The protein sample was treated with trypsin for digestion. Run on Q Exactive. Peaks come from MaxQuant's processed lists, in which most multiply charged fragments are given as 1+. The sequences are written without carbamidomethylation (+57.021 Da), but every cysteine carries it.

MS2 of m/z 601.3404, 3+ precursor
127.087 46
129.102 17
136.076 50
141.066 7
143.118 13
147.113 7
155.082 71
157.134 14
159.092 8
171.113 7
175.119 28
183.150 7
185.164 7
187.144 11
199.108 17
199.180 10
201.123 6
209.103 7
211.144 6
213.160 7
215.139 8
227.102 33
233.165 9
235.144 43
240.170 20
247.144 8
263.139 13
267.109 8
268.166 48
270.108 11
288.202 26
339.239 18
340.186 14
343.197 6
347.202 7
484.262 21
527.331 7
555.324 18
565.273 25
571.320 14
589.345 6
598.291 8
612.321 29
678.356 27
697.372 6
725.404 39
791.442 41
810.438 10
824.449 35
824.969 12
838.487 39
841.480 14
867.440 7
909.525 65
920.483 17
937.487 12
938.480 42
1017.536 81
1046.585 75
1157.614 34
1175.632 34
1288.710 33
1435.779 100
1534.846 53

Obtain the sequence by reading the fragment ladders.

For the precursor at m/z 601.3404 in charge state 3+, the neutral mass is 1800.999 Da.

y series, C-terminal end first, starting from the mass of water plus a proton (19.018):
y1 175.119: +156.101 = R
y3 347.202: +172.083 = a gap, perhaps A + T
y4 484.262: +137.060 = H
y5 612.321: +128.059 = Q
y6 725.404: +113.083 = L/I
y7 838.487: +113.083 = L/I
y8 909.525: +71.038 = A
y9 1046.585: +137.060 = H
y10 1175.632: +129.047 = E
y11 1288.710: +113.078 = L/I
y12 1435.779: +147.069 = F
y13 1534.846: +99.067 = V
Gap from the last y ion to MH+: 267.16 = an open gap

The b series goes from the N-terminus, and its starting value is a proton (1.007):
b2 155.082: +154.075 = a gap, perhaps G + P
b3 268.166: +113.084 = L/I

These steps get as far as [gap 154.075]LVFLEHALLQH[gap 172.083]R, leaving the gaps open. L = Leu or Ile.

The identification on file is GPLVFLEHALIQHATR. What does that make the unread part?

- GP: calculated 154.074, observed 154.075
- AT: calculated 172.085, observed 172.083
The whole peptide comes to 1801.000 Da, against 1800.999 measured.

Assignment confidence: confident, 99%
Fragment annotation: 175.12 = y1 +R, 347.20 = y3 +AT, 484.26 = y4 +H, 612.32 = y5 +Q, 725.40 = y6 +I, 838.49 = y7 +L, 909.53 = y8 +A, 1046.59 = y9 +H, 1175.63 = y10 +E, 1288.71 = y11 +L, 1435.78 = y12 +F, 1534.85 = y13 +V, 155.08 = b2 +GP, 268.17 = b3 +L, 1157.61 = y10-H2O, 127.09 = a2, 240.17 = a3, 183.15 = int(PL-CO), 185.16 = int(LV-CO), 209.10 = int(HA), 211.14 = int(PL), 213.16 = int(LV), 247.14 = int(VF), 267.11 = int(EH)